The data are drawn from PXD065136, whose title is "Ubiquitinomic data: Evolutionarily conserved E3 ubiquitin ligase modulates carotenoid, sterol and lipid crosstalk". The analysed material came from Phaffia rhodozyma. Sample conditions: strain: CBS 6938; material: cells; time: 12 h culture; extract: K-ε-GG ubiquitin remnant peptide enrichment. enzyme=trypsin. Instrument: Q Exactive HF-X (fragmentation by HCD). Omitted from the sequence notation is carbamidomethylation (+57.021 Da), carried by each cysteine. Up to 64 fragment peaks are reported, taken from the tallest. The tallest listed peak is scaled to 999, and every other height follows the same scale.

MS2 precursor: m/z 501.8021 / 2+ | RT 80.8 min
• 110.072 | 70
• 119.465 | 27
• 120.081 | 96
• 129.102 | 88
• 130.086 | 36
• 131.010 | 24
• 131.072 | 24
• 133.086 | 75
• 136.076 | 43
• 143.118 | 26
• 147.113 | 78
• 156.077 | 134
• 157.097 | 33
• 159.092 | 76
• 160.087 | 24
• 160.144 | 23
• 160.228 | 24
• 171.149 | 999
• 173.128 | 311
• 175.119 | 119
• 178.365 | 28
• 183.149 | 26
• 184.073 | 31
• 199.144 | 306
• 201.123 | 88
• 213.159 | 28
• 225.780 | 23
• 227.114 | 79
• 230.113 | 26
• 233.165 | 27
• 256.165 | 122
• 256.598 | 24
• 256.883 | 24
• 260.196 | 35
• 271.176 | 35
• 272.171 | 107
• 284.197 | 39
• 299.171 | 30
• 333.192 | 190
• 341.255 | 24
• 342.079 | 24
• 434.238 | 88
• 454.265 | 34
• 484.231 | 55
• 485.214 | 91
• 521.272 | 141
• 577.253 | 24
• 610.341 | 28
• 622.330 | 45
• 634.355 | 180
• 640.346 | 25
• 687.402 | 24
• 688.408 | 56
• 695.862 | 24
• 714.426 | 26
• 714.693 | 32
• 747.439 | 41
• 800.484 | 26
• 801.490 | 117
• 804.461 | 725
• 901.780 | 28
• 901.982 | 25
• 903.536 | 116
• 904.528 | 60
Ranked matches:
- VVGLLSTWK (prob. 99%)
Mods: none
Elemental formula: C48H79N11O12
Calculated monoisotopic mass: 1001.5910 Da
Error: -1.3 ppm
Cleavages seen: 8 of 8
Organism: Phaffia rhodozyma
Observed mass: 1001.590 Da
Residues whose order the peaks leave open: none
What each peak is: y1-H2O = 129.102 | y1-NH3 = 130.086 | y1 = 147.113 | int(VG) = 157.097 | W immonium = 159.092 | a2 = 171.149 | int(LS-CO) = 173.128 | b2 = 199.144 | int(LS) = 201.123 | b3 = 256.165 | int(GLL) = 284.197 | y2 = 333.192 | y3 = 434.238 | y4 = 521.272 | y5 = 634.355 | y6 = 747.439 | y7 = 804.461 | y8 = 903.536